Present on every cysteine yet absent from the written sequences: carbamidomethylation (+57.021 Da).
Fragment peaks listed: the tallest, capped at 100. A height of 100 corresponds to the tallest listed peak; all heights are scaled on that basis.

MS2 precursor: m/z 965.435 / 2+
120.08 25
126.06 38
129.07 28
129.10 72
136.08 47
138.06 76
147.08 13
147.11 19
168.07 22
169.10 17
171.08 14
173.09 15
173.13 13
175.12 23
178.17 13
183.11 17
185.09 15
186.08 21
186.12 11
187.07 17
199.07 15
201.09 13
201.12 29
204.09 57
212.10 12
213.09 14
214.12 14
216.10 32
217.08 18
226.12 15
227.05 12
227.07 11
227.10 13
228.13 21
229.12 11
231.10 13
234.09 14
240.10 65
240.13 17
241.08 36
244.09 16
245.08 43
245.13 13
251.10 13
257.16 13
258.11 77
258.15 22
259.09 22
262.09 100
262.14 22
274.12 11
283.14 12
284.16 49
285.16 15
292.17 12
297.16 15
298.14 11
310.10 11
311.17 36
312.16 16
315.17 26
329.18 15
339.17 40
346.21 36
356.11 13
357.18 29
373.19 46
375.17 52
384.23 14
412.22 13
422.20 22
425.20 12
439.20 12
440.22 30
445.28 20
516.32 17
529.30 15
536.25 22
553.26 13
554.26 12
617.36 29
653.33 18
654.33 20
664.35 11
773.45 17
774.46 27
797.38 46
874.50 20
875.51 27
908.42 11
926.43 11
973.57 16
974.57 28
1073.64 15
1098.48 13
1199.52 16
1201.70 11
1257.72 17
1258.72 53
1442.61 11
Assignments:
262.14: y(2)
425.20: y(3)
553.26: y(4)
797.38: y(6)
926.43: y(7)
1098.48: y(9)
1199.52: y(10)
1442.61: y(12)
262.09: b(2)
375.17: b(3)
908.42: y(7)-H2O
234.09: a(2)
120.08: Imm-F
136.08: Imm-Y
Proposed sequence: TCLLNETGDEPFQYKN[+0.9840] - almost certain
Explained intensity: 17% | Cleavages seen: 10 of 15 | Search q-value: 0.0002

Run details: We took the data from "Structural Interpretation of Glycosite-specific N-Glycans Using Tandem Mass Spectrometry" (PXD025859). The sample: organism: Mus musculus; material: brain; treatment: sialidase. For digestion, trypsin was used. Recorded with HCD fragmentation (instrument: Orbitrap Fusion Lumos).